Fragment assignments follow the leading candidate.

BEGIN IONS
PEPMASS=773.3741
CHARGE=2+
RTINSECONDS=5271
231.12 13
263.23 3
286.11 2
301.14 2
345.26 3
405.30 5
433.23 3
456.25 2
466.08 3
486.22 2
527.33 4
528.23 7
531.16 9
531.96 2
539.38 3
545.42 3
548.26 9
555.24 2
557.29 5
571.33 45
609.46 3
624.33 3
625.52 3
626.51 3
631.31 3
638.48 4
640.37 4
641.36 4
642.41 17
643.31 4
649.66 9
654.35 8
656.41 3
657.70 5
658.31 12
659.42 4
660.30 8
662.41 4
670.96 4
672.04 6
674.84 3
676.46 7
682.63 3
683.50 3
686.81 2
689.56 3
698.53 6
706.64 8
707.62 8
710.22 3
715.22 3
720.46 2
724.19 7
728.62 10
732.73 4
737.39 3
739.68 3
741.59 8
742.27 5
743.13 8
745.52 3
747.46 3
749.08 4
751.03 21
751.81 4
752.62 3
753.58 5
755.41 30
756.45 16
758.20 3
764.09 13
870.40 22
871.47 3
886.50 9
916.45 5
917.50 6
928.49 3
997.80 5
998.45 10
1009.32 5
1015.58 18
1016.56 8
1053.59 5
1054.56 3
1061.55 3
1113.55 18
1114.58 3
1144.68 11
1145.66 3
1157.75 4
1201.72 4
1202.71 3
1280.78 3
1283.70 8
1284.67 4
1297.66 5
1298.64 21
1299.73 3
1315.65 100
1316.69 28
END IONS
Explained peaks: 231.12 is y2, 345.26 is y3, 531.16 is y5, 660.30 is y6, 870.40 is y8, 998.45 is y9, 1113.55 is y10, 1283.70 is y12, 642.41 is y12^2, 263.23 is b2, 433.23 is b4, 548.26 is b5, 676.46 is b6, 886.50 is b8, 1015.58 is b9, 1144.68 is b10, 1201.72 is b11, 1315.65 is b12, 755.41 is b7-18, 1297.66 is b12-18, 1298.64 is b12-17, 405.30 is a4, 658.31 is b6-18 or b12^2, 871.47 is y8 isotope, 1016.56 is b9 isotope, 1114.58 is y10 isotope, 1145.66 is b10 isotope, 1202.71 is b11 isotope, 1284.67 is y12 isotope, 1299.73 is b12-17 isotope, 1316.69 is b12 isotope
Candidates:
#1 VYGIDKPLEEGNPD | very high
PTMs: none
Formula: C68H104N16O25
Monoisotopic mass: 1544.7359 Da
Error: -1.4 ppm
Bond coverage: 9 of 13
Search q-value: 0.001
Observed mass: 1544.734 Da
Cleavage: one end was not made by the enzyme

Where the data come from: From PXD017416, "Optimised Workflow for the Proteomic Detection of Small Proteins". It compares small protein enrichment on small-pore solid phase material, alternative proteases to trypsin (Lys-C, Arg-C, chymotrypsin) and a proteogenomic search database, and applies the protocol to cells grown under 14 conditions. Experimental condition: organism: Bacillus subtilis; strain: 168 trp+; material: cells; extract: Arg-C digest; method: LTQ Orbitrap Elite, CID. Digested with trypsin. The technique used to fragment the peptides was CID. MS2 resolution: low (0.5 m/z tolerance).